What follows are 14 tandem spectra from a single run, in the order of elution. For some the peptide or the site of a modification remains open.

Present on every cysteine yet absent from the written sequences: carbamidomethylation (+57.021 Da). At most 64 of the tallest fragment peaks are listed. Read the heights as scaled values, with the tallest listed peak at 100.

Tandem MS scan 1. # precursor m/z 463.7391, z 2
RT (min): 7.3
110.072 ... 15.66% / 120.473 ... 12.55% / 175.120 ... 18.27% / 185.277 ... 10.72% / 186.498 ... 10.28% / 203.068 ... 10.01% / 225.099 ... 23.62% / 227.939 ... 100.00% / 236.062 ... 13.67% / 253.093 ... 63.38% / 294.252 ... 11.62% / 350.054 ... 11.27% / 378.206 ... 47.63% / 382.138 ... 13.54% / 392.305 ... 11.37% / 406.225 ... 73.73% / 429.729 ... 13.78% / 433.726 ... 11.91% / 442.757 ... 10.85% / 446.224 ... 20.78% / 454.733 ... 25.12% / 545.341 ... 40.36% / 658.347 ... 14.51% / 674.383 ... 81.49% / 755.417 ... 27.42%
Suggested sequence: no peptide assigned
Precursor neutral mass: 925.464 Da

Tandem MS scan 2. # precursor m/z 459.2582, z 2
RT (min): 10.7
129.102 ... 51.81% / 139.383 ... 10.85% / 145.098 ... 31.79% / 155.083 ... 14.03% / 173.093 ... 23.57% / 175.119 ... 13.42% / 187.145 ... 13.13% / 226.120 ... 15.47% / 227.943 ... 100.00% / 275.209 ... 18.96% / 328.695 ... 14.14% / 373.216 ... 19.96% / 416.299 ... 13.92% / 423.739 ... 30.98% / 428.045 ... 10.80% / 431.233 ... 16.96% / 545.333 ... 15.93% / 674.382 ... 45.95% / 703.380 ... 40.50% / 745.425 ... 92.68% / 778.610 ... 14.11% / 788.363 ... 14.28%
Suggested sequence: ATAEELKR
Est. probability: 98%
Modified residues: none
Share of listed intensity explained: 53%
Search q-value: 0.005
Precursor neutral mass: 916.502 Da
Order not fixed by the main ion series: L6-K7
Ion assignments: 175.119 y1 | 416.299 y3 | 545.333 y4 | 674.382 y5 | 745.425 y6 | 373.216 y6(2+) | 423.739 y7(2+) | 173.093 b2 | 328.695 y5-18(2+) | 155.083 b2-18 | 226.120 b3-18 | 145.098 a2

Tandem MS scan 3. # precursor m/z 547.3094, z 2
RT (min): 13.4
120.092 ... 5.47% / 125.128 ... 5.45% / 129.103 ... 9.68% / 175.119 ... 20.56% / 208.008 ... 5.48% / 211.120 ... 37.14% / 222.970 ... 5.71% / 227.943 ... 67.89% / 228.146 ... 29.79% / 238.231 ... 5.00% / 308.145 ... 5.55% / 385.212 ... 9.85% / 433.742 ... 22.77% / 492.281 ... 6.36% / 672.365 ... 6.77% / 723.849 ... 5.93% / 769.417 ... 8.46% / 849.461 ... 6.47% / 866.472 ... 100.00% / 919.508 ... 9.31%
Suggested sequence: ARPPPTVAER
Est. probability: 80%
Precursor neutral mass: 1092.604 Da
Ion assignments: 175.119 y1 | 672.365 y6 | 769.417 y7 | 385.212 y7(2+) | 866.472 y8 | 433.742 y8(2+) | 228.146 b2 | 919.508 b9 | 849.461 y8-17 | 211.120 b2-17 | 492.281 internal PPPTV

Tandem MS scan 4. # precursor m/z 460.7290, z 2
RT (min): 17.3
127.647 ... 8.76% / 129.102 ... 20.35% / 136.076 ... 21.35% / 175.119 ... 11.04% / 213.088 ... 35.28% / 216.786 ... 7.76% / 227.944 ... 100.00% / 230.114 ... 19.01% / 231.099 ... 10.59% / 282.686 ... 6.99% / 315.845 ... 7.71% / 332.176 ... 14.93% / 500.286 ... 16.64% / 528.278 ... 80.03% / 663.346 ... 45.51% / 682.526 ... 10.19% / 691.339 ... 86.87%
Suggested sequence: none found
Precursor neutral mass: 919.443 Da

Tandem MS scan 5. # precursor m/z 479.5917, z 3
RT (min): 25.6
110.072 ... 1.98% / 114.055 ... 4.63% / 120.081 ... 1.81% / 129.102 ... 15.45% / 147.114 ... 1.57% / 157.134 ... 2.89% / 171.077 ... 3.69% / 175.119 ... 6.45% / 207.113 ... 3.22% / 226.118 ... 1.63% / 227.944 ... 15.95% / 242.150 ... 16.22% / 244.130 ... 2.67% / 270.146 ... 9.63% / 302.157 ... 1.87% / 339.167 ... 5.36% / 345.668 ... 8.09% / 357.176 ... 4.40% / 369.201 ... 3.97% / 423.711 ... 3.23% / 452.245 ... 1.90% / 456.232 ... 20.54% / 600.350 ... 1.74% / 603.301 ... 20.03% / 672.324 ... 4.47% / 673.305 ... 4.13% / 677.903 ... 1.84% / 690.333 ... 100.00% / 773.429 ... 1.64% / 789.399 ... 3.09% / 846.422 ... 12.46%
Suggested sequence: no confident match
Precursor neutral mass: 1435.753 Da

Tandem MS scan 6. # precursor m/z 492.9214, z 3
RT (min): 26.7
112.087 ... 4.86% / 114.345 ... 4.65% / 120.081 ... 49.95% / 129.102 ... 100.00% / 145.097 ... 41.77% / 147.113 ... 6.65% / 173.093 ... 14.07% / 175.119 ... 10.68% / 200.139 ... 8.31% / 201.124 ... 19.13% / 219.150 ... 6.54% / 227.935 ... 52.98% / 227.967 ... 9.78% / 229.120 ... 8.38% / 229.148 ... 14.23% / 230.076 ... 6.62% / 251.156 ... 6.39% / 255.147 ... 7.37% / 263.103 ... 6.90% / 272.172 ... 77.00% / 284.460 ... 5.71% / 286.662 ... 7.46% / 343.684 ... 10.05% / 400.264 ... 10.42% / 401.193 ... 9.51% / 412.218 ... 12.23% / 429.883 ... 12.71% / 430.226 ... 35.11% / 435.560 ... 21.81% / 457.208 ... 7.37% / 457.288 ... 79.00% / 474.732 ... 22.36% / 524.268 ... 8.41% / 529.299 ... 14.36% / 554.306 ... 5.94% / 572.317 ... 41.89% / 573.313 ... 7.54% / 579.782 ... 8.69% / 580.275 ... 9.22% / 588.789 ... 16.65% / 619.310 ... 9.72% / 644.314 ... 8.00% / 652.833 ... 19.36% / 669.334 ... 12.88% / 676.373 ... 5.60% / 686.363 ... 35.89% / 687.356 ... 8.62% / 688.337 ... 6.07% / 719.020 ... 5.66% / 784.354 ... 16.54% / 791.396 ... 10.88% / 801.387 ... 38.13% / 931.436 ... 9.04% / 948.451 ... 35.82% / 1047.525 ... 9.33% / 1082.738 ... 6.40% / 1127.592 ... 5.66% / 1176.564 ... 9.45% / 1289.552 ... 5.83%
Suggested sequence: TAKEALAM[+15.9949]ANSTPR
Est. probability: 45%
Precursor neutral mass: 1475.742 Da
Ion assignments: 175.119 y1 | 272.172 y2 | 1047.525 y10 | 524.268 y10(2+) | 1176.564 y11 | 588.789 y11(2+) | 652.833 y12(2+) | 435.560 y12(3+) | 173.093 b2 | 430.226 b4 | 255.147 y2-17 | 579.782 y11-18(2+) | 580.275 y11-17(2+) | 644.314 y12-17(2+) | 412.218 b4-18 | 145.097 a2 | 112.087 imm R-17

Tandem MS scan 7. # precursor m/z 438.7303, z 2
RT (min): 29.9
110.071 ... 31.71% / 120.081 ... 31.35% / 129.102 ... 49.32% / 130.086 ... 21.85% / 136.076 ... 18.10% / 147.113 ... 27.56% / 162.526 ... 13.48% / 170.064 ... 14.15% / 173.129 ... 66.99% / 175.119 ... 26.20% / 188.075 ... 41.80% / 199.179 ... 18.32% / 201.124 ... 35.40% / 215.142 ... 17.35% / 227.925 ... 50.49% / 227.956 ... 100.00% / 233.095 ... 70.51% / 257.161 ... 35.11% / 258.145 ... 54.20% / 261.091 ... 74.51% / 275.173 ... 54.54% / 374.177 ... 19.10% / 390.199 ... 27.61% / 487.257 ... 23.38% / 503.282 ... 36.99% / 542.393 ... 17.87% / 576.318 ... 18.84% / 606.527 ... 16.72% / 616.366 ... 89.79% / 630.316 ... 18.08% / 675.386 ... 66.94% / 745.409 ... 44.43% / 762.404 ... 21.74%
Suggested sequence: MELLDQK
Est. probability: 95%
Modified residues: none
Share of listed intensity explained: 50%
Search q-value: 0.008
Precursor neutral mass: 875.446 Da
Order not fixed by the main ion series: none
Ion assignments: 147.113 y1 | 275.173 y2 | 390.199 y3 | 503.282 y4 | 616.366 y5 | 745.409 y6 | 261.091 b2 | 374.177 b3 | 487.257 b4 | 129.102 y1-18 | 130.086 y1-17 | 257.161 y2-18 | 258.145 y2-17 | 233.095 a2

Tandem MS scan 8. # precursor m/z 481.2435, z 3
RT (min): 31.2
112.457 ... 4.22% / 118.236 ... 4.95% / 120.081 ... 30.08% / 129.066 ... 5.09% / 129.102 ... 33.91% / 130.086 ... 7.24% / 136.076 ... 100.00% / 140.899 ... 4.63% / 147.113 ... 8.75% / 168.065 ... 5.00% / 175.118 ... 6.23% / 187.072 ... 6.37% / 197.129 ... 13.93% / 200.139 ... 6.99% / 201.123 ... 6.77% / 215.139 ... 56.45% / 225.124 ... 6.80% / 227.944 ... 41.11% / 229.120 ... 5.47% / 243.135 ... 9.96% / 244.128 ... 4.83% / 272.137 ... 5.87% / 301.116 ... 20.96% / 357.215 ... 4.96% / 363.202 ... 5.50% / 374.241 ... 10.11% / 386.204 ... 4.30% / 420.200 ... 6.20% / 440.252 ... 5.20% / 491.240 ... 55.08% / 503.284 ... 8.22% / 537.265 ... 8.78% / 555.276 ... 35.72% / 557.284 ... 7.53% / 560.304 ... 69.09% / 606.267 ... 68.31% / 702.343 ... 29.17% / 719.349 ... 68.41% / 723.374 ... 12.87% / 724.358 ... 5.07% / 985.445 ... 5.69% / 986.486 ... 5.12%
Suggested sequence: none found
Precursor neutral mass: 1440.709 Da

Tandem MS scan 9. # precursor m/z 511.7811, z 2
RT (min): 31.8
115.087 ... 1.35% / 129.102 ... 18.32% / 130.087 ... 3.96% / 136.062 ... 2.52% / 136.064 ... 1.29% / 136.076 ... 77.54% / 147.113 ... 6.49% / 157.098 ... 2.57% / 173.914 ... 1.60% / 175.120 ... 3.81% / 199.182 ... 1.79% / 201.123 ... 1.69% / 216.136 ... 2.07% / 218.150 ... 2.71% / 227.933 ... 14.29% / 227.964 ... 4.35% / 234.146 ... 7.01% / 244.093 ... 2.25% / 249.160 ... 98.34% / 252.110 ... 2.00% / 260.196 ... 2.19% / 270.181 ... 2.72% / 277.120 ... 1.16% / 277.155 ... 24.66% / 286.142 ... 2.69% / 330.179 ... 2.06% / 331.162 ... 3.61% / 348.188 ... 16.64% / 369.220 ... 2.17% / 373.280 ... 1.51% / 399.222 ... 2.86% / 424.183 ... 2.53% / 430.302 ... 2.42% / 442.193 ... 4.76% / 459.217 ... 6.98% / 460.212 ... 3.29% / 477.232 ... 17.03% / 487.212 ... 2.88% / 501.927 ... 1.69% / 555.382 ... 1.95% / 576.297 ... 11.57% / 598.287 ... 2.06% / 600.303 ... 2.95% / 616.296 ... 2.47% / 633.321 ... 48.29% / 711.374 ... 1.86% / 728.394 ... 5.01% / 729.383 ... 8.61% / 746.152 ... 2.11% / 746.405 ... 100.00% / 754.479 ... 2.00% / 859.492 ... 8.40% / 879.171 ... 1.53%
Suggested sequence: YLAVDLSNK
Est. probability: 80%
Precursor neutral mass: 1021.548 Da
Ion assignments: 147.113 y1 | 576.297 y5 | 746.405 y7 | 859.492 y8 | 277.155 b2 | 348.188 b3 | 129.102 y1-18 | 130.087 y1-17 | 331.162 y3-17 | 728.394 y7-18 | 729.383 y7-17 | 330.179 b3-18 | 249.160 a2 | 201.123 internal LS | 286.142 internal AVD | 399.222 internal LAVD | 136.076 imm Y

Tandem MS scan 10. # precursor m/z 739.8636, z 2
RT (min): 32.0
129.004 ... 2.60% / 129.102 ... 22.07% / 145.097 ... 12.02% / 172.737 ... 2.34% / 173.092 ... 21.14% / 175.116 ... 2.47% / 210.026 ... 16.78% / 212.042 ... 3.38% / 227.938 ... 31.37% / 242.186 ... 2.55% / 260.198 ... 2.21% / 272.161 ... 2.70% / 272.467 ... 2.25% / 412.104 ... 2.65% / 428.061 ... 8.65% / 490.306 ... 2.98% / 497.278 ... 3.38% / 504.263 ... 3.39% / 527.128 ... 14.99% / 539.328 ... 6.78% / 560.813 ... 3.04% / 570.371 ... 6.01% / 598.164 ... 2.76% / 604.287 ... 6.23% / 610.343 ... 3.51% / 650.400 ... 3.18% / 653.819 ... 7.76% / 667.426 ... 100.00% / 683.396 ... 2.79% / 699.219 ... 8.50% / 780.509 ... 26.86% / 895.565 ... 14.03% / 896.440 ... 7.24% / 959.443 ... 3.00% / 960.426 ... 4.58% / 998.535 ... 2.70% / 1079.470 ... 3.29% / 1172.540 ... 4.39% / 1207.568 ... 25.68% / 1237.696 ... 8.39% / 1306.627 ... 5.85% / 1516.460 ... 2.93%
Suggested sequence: none found
Precursor neutral mass: 1477.713 Da

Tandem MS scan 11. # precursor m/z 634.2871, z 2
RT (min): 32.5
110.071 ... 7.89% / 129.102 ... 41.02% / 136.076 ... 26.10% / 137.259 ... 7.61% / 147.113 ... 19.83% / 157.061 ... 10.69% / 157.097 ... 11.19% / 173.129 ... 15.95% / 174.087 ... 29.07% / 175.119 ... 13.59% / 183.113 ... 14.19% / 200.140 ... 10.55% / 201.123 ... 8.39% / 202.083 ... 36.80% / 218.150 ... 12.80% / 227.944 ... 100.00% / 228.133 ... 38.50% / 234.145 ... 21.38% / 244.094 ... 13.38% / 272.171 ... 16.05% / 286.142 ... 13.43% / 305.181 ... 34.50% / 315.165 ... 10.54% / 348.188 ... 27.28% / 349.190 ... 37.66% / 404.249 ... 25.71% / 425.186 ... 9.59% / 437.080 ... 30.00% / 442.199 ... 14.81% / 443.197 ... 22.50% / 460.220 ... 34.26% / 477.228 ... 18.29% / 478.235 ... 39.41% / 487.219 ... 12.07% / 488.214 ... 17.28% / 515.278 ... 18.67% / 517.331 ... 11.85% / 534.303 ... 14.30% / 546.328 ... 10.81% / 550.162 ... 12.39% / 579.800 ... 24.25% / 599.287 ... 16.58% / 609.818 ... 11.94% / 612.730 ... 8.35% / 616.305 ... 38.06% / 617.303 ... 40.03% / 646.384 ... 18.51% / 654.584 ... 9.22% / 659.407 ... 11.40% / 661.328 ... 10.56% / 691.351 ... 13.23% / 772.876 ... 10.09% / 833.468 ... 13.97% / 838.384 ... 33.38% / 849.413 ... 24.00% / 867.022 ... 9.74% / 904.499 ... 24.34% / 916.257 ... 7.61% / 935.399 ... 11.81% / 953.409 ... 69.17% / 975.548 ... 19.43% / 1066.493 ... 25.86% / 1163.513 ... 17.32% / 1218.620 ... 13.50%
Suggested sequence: not identified
Precursor neutral mass: 1266.560 Da

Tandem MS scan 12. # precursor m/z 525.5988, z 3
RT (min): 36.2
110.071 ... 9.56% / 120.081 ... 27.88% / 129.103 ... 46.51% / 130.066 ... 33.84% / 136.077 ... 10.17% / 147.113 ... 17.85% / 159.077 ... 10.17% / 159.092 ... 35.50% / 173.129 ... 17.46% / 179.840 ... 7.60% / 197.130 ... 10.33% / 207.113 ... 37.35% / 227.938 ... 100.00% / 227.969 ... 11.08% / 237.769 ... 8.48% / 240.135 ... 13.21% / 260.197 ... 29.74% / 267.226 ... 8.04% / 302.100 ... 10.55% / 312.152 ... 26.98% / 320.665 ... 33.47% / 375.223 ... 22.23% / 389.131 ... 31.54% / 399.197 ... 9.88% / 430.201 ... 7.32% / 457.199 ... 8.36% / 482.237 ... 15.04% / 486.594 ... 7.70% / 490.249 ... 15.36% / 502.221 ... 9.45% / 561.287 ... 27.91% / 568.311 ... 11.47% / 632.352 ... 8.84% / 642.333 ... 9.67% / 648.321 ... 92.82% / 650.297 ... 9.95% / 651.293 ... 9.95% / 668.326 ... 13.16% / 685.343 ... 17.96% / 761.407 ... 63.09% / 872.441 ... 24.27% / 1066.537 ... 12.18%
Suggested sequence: EKNQWQLSADDLK
Est. probability: 99%
Modified residues: none
Share of listed intensity explained: 49%
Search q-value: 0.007
Precursor neutral mass: 1573.775 Da
Order not fixed by the main ion series: E1-Q6
Ion assignments: 147.113 y1 | 260.197 y2 | 375.223 y3 | 490.249 y4 | 561.287 y5 | 648.321 y6 | 761.407 y7 | 129.103 y1-18 | 872.441 y8-17 | 240.135 b2-18 | 482.237 b4-18 | 668.326 b5-18 | 302.100 internal ADD | 389.131 internal SADD | 159.092 imm W

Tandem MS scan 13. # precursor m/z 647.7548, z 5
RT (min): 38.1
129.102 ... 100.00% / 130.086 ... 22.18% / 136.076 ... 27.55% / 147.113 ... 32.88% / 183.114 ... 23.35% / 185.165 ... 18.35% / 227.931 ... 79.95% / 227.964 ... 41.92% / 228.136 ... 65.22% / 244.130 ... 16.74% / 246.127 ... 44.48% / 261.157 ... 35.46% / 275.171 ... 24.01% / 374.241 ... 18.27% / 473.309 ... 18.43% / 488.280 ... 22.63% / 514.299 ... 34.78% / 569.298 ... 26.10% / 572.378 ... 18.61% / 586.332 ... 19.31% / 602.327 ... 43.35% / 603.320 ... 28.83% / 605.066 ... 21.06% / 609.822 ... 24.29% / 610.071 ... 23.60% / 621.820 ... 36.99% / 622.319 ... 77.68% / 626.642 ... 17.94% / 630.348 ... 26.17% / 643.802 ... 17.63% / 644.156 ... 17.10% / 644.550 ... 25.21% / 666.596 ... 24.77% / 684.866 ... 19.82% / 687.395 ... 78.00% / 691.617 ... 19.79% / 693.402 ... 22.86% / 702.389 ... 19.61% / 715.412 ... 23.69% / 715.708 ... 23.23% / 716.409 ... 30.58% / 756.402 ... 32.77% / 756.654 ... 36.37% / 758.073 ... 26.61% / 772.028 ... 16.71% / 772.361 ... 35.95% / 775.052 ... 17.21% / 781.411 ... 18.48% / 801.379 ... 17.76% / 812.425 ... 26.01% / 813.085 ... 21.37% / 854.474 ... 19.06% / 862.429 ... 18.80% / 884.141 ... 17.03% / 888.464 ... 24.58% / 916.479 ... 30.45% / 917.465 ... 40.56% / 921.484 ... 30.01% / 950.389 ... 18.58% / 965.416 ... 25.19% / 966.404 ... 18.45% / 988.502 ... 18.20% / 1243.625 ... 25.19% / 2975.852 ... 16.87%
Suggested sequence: unknown
Precursor neutral mass: 3233.738 Da

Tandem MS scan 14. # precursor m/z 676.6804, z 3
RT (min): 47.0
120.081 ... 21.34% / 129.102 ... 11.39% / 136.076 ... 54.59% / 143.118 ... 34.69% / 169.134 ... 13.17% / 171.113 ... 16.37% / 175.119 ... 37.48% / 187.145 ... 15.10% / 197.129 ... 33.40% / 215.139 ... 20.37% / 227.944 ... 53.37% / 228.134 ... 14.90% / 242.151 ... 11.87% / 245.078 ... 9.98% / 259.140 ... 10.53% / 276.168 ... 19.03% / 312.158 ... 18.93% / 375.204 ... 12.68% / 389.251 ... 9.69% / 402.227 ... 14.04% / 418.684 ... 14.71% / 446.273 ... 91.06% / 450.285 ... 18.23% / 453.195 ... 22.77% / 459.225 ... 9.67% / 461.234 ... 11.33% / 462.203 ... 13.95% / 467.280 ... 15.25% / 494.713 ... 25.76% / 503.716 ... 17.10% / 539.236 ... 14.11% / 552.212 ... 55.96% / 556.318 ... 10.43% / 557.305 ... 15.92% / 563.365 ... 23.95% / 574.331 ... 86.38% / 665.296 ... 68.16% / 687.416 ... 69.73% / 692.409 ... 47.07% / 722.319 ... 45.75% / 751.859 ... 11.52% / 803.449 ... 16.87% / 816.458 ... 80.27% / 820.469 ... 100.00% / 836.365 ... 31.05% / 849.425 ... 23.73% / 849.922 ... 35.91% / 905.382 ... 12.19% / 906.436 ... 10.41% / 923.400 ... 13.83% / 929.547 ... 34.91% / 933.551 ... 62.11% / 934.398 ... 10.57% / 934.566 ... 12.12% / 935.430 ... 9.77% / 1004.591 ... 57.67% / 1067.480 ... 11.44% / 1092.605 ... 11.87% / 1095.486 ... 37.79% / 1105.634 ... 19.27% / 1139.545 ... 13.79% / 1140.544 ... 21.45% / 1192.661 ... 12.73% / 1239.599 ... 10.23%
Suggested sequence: no reliable match
Precursor neutral mass: 2027.019 Da

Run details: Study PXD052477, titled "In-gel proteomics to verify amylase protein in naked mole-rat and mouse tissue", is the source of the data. The study's record names Mus musculus and Heterocephalus glaber. Proteins were proteolysed with trypsin. Spectra from Orbitrap Exploris 480, fragmentation method HCD.